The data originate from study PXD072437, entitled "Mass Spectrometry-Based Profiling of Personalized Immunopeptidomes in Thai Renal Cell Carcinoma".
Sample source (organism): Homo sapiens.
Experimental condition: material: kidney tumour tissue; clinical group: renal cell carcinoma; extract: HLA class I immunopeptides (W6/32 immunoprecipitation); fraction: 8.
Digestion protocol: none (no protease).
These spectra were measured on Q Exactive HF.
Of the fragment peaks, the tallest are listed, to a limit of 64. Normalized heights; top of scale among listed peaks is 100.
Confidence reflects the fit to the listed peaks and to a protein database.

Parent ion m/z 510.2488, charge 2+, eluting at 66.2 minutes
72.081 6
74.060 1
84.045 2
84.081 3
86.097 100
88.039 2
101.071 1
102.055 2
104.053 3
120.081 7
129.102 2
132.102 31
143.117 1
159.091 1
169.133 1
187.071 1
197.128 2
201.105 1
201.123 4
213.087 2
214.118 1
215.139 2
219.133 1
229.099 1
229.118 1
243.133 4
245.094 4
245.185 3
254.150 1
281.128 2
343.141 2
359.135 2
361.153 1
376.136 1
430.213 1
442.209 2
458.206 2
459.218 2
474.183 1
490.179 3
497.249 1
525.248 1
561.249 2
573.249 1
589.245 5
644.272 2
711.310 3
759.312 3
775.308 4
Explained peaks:
| m/z | ion |
|---|---|
| 72.081 | imm. V |
| 86.097 | imm. L/I |
| 88.039 | imm. D |
| 104.053 | imm. M |
| 132.102 | y1 |
| 187.071 | int(AD) |
| 201.105 | a2 |
| 201.123 | int(DL-28) |
| 214.118 | int(NV) |
| 229.099 | b2 |
| 229.118 | int(DL) |
| 245.094 | int(PM[Oxidation]) |
| 245.185 | y2 |
| 359.135 | int(PM[Oxidation]N) |
| 361.153 | int(M[Oxidation]NV) |
| 376.136 | b3 |
| 458.206 | int(PM[Oxidation]NV) |
| 490.179 | b4 |
| 525.248 | b5-64 |
| 561.249 | a5 |
| 589.245 | b5 |
| 644.272 | int(PM[Oxidation]NVAD) |
| 711.310 | b7-64 |
| 775.308 | b7 |
Interpretation: MPM[Oxidation]NVADLI
Estimated confidence: 0.60
Also possible: M[Oxidation]PMNVADLI (0.40)
Neutral mass: 1018.483 Da